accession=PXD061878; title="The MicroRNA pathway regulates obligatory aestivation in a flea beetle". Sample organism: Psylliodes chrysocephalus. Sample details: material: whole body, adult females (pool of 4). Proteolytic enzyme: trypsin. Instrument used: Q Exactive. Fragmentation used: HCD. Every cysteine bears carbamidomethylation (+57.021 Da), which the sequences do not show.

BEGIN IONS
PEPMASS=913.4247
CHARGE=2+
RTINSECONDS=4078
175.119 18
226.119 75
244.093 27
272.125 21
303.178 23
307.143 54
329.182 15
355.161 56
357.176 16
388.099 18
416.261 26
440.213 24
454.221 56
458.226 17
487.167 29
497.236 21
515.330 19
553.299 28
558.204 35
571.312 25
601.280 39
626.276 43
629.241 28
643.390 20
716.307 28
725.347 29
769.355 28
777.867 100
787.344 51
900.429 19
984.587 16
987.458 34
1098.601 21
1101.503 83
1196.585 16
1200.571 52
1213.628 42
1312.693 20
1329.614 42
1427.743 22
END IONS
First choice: VGDPQEVNSIADFFCK
Confidence: confident, 99%
Calculated monoisotopic mass: 1824.8352 Da; Mass error: -0.2 ppm; Matched intensity: 59%; Backbone bonds with an ion: 10 of 15; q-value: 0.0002; Taxon: Psylliodes chrysocephalus
Fragment matches:
y13^2 777.87
y9 1101.50
internal-PQ 226.12
internal-PQE 355.16
y2 307.14
y10 1200.57
y6 787.34
b6 626.28
y11 1329.61
y4 601.28
y8 987.46
b7 725.35
y5 716.31
y13-NH3^2 769.36
b3 272.13
b5 497.24
y7 900.43
internal-QEV 357.18